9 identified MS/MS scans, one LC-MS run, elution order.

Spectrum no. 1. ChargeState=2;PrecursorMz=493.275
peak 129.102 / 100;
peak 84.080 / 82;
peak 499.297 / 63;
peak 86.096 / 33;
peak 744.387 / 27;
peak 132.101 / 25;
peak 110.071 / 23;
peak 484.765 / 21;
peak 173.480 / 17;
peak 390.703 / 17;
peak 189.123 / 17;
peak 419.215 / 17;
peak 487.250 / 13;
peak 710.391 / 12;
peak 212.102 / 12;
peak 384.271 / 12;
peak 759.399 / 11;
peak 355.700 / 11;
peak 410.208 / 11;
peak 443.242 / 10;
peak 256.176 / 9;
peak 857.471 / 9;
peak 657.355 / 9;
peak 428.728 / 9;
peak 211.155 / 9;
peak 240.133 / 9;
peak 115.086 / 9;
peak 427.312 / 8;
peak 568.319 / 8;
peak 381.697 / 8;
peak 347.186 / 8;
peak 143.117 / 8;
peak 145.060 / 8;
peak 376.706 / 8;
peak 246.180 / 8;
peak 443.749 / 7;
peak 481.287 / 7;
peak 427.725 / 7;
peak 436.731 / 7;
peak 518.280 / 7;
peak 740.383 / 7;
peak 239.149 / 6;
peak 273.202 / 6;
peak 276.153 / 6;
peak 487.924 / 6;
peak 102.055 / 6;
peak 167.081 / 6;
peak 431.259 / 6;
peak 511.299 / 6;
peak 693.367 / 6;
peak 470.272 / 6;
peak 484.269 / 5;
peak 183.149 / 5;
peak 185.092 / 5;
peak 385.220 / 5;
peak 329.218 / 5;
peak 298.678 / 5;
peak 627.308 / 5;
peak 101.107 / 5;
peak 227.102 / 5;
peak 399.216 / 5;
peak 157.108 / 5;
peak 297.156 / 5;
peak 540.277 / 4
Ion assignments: 84.080 = imm K-NH3 | 86.096 = imm L/I | 101.107 = imm K | 132.101 = y1 | 189.123 = y2 | 239.149 = b2-NH3 | 256.176 = b2 | 276.153 = y3 | 298.678 = b5++ | 347.186 = b6-NH3++ | 355.700 = b6++ | 384.271 = b3 | 390.703 = b7-NH3++ | 399.216 = b7++ | 419.215 = b8-NH3++ | 427.725 = b8++ | 481.287 = b4-H2O | 484.269 = precursor-H2O++ | 484.765 = precursor-NH3++ | 487.250 = y5 | 499.297 = b4 | 693.367 = b6-NH3 | 710.391 = b6
Leading candidate: RVKDPNSGL (0.99)
Bond coverage: 7 of 8
Apparently also in the isolation window: KLSPEGQKV, charge 2, m/z 493.29; its peaks: 246.180 = y2 | 329.218 = b3 | 431.259 = y4 | 657.355 = y6 | 744.387 = y7 | 857.471 = y8

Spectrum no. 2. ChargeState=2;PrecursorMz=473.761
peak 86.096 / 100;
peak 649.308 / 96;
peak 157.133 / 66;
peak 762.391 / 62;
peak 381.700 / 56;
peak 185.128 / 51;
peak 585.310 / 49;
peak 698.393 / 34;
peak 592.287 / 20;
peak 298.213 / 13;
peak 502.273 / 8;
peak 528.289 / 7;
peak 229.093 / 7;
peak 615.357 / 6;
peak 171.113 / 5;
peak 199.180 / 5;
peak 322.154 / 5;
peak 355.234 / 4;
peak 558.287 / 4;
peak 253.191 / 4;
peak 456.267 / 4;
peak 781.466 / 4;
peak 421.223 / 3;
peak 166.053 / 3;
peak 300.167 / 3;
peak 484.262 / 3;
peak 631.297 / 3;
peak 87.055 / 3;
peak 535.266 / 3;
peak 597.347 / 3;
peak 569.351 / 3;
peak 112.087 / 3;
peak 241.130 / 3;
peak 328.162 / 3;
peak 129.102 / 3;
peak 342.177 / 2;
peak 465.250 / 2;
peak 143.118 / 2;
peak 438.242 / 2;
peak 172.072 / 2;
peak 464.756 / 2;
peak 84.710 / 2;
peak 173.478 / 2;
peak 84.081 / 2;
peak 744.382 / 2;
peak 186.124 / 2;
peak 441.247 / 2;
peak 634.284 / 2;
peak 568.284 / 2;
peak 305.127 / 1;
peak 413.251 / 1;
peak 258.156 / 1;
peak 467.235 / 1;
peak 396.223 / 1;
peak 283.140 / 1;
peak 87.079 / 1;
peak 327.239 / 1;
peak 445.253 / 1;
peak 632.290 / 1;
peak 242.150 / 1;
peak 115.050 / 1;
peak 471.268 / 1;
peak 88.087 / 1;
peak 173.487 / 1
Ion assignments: 86.096 = imm L/I | 87.055 = imm N | 112.087 = imm R-NH3 | 115.050 = GG internal | 143.118 = LG-CO internal | 157.133 = a2 | 166.053 = y1 | 171.113 = LG internal | 172.072 = GN internal | 185.128 = b2 | 229.093 = GGN internal | 258.156 = y2-CH4SO | 298.213 = b3 | 305.127 = y2-NH3 | 322.154 = y2 | 327.239 = a4 | 328.162 = GGNV internal | 342.177 = LGGN internal | 355.234 = b4 | 381.700 = y7++ | 421.223 = y3 | 438.242 = y8++ | 464.756 = precursor-H2O++ | 465.250 = precursor-NH3++ | 471.268 = y4-CH4SO | 528.289 = y5-CH4SO | 535.266 = y4 | 585.310 = y6-CH4SO | 592.287 = y5 | 649.308 = y6 | 698.393 = y7-CH4SO | 762.391 = y7 | 781.466 = b8
Leading candidate: ALLGGNVRM(ox) (0.99)
Bond coverage: 8 of 8

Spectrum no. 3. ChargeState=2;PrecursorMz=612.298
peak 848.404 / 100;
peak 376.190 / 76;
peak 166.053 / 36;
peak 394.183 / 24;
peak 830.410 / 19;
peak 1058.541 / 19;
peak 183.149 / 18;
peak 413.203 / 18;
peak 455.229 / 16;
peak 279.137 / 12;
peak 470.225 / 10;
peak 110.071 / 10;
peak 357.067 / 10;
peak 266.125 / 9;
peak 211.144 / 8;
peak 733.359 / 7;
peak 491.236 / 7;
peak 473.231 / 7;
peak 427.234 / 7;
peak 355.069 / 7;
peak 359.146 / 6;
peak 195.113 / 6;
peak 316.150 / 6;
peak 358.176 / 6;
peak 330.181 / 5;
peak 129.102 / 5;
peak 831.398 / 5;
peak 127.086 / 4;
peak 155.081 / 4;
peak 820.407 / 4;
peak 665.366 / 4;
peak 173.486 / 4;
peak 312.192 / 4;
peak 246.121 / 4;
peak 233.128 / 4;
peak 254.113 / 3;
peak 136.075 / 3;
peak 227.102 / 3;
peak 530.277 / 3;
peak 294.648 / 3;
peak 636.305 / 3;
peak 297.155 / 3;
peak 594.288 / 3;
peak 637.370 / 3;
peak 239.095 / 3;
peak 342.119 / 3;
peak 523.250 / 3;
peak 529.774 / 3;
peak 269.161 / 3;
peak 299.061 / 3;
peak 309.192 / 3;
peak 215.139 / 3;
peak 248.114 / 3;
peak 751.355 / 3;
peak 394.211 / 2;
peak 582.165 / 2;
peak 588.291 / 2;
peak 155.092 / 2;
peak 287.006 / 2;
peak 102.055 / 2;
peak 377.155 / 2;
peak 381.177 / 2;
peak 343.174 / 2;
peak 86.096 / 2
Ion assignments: 86.096 = imm L/I | 102.055 = y1-CH4SO | 110.071 = imm H | 136.075 = imm Y | 166.053 = y1 | 183.149 = PL-CO internal | 195.113 = PP internal | 211.144 = PL internal | 215.139 = y2-CH4SO | 248.114 = b2-H2O | 266.125 = b2 | 279.137 = y2 | 294.648 = b5++ | 312.192 = y3-CH4SO | 343.174 = b6++ | 358.176 = y3-H2O | 376.190 = y3 | 377.155 = b3-NH3 | 394.183 = b3 | 455.229 = PPPY internal | 473.231 = b8++ | 491.236 = b4 | 529.774 = b9++ | 530.277 = b9++ iso1 | 588.291 = b5 | 636.305 = y5 | 665.366 = PPPYPL internal | 733.359 = y6 | 820.407 = a7 | 830.410 = y7 | 848.404 = b7 | 1058.541 = b9
Leading candidate: HQQPPPYPLM(ox) (0.99)
Bond coverage: 8 of 9

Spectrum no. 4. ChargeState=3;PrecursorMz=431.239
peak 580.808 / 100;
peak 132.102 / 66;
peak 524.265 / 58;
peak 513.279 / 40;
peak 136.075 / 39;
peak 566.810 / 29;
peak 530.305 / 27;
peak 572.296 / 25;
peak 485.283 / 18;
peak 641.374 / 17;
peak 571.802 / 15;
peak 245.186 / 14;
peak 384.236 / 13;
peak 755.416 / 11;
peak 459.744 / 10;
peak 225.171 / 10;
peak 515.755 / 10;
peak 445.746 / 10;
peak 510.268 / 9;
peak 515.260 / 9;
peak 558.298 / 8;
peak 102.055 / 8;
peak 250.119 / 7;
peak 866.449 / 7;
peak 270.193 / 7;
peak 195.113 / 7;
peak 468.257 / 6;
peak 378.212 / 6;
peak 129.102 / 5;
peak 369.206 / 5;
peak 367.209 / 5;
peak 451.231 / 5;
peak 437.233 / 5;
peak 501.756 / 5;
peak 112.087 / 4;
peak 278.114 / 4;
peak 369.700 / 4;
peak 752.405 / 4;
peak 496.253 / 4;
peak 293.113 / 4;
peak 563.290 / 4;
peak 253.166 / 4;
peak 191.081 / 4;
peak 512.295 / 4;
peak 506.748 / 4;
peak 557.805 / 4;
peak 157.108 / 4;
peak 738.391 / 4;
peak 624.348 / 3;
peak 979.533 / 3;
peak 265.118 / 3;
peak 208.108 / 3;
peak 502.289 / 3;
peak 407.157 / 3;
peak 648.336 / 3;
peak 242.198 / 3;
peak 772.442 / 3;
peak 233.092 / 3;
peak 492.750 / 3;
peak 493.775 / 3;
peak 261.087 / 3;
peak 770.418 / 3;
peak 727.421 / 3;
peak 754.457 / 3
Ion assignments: 102.055 = imm E | 112.087 = imm R-NH3 | 132.102 = y1 | 136.075 = imm Y | 242.198 = a2 | 245.186 = y2 | 250.119 = NY-CO internal | 253.166 = b2-NH3 | 265.118 = YE-CO internal | 270.193 = b2 | 278.114 = NY internal | 293.113 = YE internal | 367.209 = b3-NH3 | 369.206 = b6-H2O++ | 369.700 = b6-NH3++ | 378.212 = b6++ | 384.236 = b3 | 407.157 = NYE internal | 451.231 = b7-NH3++ | 459.744 = b7++ | 485.283 = a4 | 496.253 = b4-NH3 | 513.279 = b4 | 515.260 = b8-H2O++ | 515.755 = b8-NH3++ | 524.265 = b8++ | 571.802 = b9-H2O++ | 572.296 = b9-NH3++ | 580.808 = b9++ | 624.348 = b5-NH3 | 641.374 = b5 | 727.421 = a6 | 738.391 = b6-NH3 | 755.416 = b6
Leading candidate: RLNEKNYELL (0.99)
Bond coverage: 8 of 9

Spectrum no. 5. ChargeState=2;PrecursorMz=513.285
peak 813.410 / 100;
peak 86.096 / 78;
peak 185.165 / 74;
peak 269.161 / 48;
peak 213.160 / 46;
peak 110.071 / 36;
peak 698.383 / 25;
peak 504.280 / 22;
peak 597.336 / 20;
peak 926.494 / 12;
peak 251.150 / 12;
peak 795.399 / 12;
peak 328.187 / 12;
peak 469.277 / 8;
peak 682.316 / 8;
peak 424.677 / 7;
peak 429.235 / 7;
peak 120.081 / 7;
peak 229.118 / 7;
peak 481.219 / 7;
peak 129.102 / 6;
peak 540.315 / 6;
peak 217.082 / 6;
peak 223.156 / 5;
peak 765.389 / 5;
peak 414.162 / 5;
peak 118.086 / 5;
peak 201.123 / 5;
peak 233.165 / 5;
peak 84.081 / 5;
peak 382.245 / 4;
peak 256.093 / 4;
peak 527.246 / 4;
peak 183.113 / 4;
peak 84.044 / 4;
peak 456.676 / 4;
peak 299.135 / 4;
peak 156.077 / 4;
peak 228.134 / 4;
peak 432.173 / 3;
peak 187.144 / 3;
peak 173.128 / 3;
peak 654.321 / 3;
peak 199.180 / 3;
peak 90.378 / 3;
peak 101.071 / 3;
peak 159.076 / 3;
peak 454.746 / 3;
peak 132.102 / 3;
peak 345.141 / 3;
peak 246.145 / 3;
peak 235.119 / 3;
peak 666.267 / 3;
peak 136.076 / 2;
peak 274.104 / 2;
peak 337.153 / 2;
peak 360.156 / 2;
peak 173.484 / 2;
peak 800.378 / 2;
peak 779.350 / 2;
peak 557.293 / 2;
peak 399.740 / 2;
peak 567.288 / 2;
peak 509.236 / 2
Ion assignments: 86.096 = imm L/I | 110.071 = imm H | 132.102 = y1 | 159.076 = TG internal | 173.128 = SI-CO internal | 183.113 = SI-H2O internal | 185.165 = a2 | 201.123 = SI internal | 213.160 = b2 | 217.082 = DT internal | 229.118 = LD internal | 251.150 = y2-H2O | 256.093 = DTG-H2O internal | 269.161 = y2 | 274.104 = DTG internal | 328.187 = b3 | 345.141 = DTGA internal | 382.245 = y3 | 429.235 = b4 | 454.746 = y9-H2O++ | 469.277 = y4 | 504.280 = precursor-H2O++ | 540.315 = y5 | 557.293 = b6 | 597.336 = y6 | 698.383 = y7 | 795.399 = y8-H2O | 813.410 = y8 | 926.494 = y9
Leading candidate: VLDTGASIHL (0.99)
Bond coverage: 9 of 9

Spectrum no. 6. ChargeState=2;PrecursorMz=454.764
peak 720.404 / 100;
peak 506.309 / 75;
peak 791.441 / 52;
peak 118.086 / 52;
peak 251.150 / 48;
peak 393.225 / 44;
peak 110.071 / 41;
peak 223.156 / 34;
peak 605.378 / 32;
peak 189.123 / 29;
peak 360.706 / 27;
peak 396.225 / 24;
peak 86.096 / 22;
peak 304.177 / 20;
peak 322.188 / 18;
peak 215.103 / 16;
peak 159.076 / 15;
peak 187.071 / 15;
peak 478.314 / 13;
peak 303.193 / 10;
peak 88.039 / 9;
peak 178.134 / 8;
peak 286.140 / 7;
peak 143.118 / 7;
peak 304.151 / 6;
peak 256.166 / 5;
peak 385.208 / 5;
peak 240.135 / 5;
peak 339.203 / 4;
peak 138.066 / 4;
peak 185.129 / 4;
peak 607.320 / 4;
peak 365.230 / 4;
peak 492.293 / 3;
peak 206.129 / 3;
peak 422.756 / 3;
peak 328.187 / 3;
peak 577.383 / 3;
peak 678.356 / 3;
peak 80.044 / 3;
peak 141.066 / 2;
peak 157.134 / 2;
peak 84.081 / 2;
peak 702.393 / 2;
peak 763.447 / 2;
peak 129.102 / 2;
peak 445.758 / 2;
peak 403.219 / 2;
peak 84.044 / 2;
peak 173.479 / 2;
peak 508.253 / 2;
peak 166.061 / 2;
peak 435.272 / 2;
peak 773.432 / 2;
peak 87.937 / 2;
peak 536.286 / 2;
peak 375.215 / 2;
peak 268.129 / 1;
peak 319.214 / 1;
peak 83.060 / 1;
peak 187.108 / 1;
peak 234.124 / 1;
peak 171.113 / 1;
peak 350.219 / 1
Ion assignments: 86.096 = imm L/I | 88.039 = imm D | 110.071 = imm H | 118.086 = y1 | 157.134 = LA-CO internal | 159.076 = DA-CO internal | 171.113 = y2-H2O | 185.129 = LA internal | 187.071 = DA internal | 187.108 = VD-CO internal | 189.123 = y2 | 215.103 = VD internal | 223.156 = a2 | 251.150 = b2 | 256.166 = LAA internal | 286.140 = y3-H2O | 303.193 = b6++ | 304.151 = y3 | 304.177 = b3-H2O | 322.188 = b3 | 328.187 = IVD internal | 360.706 = b7++ | 365.230 = a4 | 375.215 = b4-H2O | 385.208 = y4-H2O | 393.225 = b4 | 396.225 = b8++ | 403.219 = y4 | 445.758 = precursor-H2O++ | 478.314 = a5 | 506.309 = b5 | 577.383 = a6 | 605.378 = b6 | 702.393 = b7-H2O | 720.404 = b7 | 763.447 = a8 | 773.432 = b8-H2O | 791.441 = b8
Leading candidate: HLAAIVDAV (0.99)
Bond coverage: 7 of 8

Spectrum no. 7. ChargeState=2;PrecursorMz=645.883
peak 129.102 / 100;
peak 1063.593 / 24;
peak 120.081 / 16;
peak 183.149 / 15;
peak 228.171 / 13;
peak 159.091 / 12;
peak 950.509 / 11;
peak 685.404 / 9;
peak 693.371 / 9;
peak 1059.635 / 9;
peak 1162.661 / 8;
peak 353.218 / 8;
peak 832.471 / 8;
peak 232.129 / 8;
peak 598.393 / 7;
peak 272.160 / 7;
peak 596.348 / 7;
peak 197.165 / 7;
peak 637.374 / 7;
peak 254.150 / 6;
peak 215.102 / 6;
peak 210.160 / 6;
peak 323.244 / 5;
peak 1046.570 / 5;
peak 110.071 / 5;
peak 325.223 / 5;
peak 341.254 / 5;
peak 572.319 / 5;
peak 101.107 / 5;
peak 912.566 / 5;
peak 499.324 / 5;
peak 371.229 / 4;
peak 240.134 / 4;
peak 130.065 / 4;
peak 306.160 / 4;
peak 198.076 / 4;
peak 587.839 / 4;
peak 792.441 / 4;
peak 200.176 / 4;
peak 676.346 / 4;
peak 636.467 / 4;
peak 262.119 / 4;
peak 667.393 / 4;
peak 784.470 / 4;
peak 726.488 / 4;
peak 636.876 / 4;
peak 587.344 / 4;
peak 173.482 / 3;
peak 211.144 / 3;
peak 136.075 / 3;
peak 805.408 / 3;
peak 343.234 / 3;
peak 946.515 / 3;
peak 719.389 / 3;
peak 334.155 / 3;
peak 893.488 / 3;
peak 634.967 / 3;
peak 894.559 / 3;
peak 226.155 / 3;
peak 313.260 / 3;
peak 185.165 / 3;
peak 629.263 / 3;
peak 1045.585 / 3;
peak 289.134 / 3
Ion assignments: 101.107 = a1 | 120.081 = imm F | 159.091 = imm W | 200.176 = a2 | 210.160 = b2-H2O | 211.144 = b2-NH3 | 215.102 = y2-NH3 | 228.171 = b2 | 232.129 = y2 | 254.150 = LGT-H2O internal | 262.119 = FN internal | 272.160 = LGT internal | 306.160 = WF-CO internal | 313.260 = a3 | 323.244 = b3-H2O | 334.155 = WF internal | 341.254 = b3 | 371.229 = VLGT internal | 499.324 = b5 | 587.344 = b10++ | 598.393 = b6 | 636.876 = precursor-H2O++ | 637.374 = precursor-NH3++ | 676.346 = y5-NH3 | 693.371 = y5 | 726.488 = b7 | 792.441 = y6 | 893.488 = y7 | 894.559 = b8-H2O | 912.566 = b8 | 950.509 = y8 | 1045.585 = y9-H2O | 1046.570 = y9-NH3 | 1059.635 = b9 | 1063.593 = y9 | 1162.661 = y10
Leading candidate: KVLGTVKWFNV (0.99)
Bond coverage: 10 of 10

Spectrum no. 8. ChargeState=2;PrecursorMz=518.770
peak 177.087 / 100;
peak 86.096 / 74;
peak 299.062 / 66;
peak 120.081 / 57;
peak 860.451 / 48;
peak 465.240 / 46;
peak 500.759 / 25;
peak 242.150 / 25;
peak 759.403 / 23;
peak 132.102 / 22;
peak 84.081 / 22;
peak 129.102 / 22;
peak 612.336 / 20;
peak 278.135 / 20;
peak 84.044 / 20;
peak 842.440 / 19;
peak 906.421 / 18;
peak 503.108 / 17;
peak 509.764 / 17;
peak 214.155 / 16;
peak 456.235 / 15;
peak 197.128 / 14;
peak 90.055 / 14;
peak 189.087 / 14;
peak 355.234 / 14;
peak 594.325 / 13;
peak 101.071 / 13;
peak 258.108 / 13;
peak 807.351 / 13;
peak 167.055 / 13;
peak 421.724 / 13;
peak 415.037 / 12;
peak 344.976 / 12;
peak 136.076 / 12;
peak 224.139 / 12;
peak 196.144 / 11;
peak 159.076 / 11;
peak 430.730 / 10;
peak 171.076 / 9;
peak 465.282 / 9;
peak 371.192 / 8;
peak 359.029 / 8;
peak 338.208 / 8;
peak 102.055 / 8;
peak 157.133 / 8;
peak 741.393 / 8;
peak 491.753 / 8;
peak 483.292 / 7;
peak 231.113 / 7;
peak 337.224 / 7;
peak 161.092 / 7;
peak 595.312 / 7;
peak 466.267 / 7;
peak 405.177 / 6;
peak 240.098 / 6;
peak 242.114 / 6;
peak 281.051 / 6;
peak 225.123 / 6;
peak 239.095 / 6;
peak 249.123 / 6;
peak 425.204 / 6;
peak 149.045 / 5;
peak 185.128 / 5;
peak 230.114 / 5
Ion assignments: 84.044 = imm E-H2O | 86.096 = imm L/I | 90.055 = y1 | 101.071 = a1 | 102.055 = imm E | 120.081 = imm F | 159.076 = y2-H2O | 161.092 = TS-CO internal | 171.076 = TS-H2O internal | 177.087 = y2 | 189.087 = TS internal | 214.155 = a2 | 224.139 = b2-H2O | 225.123 = b2-NH3 | 230.114 = QE-CO internal | 231.113 = FT-H2O internal | 240.098 = QE-H2O internal | 242.150 = b2 | 249.123 = FT internal | 258.108 = QE internal | 278.135 = y3 | 337.224 = b3-H2O | 338.208 = b3-NH3 | 355.234 = b3 | 371.192 = IQE internal | 405.177 = QEF internal | 425.204 = y4 | 465.282 = b4-H2O | 466.267 = b4-NH3 | 483.292 = b4 | 509.764 = precursor-H2O++ | 594.325 = b5-H2O | 595.312 = b5-NH3 | 612.336 = b5 | 741.393 = b6-H2O | 759.403 = b6 | 842.440 = b7-H2O | 860.451 = b7
Leading candidate: QLIQEFTSA (0.99)
Bond coverage: 7 of 8

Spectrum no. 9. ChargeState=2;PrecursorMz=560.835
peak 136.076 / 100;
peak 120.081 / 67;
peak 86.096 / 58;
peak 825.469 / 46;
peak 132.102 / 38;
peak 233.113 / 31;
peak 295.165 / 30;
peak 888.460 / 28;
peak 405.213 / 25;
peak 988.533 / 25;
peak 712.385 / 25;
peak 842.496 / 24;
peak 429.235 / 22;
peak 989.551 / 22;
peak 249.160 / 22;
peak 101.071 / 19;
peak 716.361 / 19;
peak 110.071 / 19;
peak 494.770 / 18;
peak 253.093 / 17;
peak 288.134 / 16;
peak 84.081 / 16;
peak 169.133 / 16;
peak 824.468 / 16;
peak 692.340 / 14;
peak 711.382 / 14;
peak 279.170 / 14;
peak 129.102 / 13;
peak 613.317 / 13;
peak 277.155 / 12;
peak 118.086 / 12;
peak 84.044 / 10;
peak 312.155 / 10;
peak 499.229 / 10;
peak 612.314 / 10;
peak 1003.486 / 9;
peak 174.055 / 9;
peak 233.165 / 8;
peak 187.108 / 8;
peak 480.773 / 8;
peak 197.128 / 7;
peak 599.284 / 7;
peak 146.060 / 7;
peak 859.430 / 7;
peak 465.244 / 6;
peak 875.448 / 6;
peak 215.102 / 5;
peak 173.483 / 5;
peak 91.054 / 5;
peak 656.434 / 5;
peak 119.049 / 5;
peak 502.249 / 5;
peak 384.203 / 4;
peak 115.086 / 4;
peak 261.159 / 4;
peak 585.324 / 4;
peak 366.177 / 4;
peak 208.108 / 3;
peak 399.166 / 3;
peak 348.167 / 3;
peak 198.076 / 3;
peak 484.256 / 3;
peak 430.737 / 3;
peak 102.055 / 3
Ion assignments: 84.044 = imm E-H2O | 84.081 = imm K-NH3 | 86.096 = imm L/I | 102.055 = imm E | 120.081 = imm F | 132.102 = y1 | 261.159 = y2-H2O | 279.170 = y2 | 656.434 = b6 | 825.469 = b8-NH3 | 842.496 = b8
Leading candidate: KLLSTLGEFL (0.90)
Bond coverage: 3 of 9

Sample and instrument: Source species: Homo sapiens. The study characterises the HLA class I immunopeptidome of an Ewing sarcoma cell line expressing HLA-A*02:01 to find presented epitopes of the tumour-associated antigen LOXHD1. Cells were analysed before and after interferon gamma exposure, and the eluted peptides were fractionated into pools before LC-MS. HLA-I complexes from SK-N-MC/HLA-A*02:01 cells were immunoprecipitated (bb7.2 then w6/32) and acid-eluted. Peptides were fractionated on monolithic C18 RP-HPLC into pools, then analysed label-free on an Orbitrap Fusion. Experimental condition: run type: fraction series; strain: SK-N-MC expressing HLA-A*02:01; material: cells; health: Ewing sarcoma; treatment: interferon gamma; dose: 100 IU/mL; time: 24 h; extract: HLA class I peptides (bb7.2 immunoprecipitation); fraction: 10. No protease step here; the peptides were measured undigested. Data were collected with HCD fragmentation on Orbitrap Fusion.